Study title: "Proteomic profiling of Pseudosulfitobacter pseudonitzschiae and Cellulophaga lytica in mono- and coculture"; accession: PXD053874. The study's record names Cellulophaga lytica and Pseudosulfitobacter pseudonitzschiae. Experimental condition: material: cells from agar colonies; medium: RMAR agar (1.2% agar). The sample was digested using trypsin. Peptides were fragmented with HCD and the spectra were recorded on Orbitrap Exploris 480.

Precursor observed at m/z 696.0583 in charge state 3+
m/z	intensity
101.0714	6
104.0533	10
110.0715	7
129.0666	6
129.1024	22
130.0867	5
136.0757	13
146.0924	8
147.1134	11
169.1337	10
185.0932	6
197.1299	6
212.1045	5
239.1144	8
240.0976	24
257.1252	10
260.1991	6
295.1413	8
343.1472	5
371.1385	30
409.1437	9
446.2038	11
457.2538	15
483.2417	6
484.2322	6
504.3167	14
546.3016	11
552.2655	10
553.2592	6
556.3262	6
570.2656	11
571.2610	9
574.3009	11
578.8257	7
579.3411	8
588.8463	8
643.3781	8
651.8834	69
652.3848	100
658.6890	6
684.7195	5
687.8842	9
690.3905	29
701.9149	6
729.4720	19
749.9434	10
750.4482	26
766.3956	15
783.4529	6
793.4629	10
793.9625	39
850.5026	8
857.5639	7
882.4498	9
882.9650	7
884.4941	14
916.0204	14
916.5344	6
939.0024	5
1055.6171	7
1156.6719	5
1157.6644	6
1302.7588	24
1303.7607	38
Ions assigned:
ion	m/z
y1	147.1134
y2	260.1991
y4	504.3167
y6	729.4720
y7	857.5639
y11	1302.7588
y11^2	651.8834
y13^2	749.9434
y14^2	793.4629
b2	257.1252
y1-18	129.1024
y1-17	130.0867
y11-17^2	643.3781
b2-18	239.1144
b2-17	240.0976
b3-17	371.1385
b4-18	483.2417
b5-18	570.2656
b5-17	571.2610
b7-18	766.3956
a1	101.0714
prec-17^3	690.3905
internal PV-28	169.1337
internal SP	185.0932
internal PV	197.1299
internal PGYQ	446.2038
internal PGYQK	574.3009
Imm-M	104.0533
Imm-Y	136.0757
y11^2 M+1	652.3848
y11 M+1	1303.7607
Peptide: QQMLSPVPGYQKPKPFLK (99%)
PTMs: none | Explained intensity: 65% | Species: Cellulophaga lytica | Observed mass: 2085.153 Da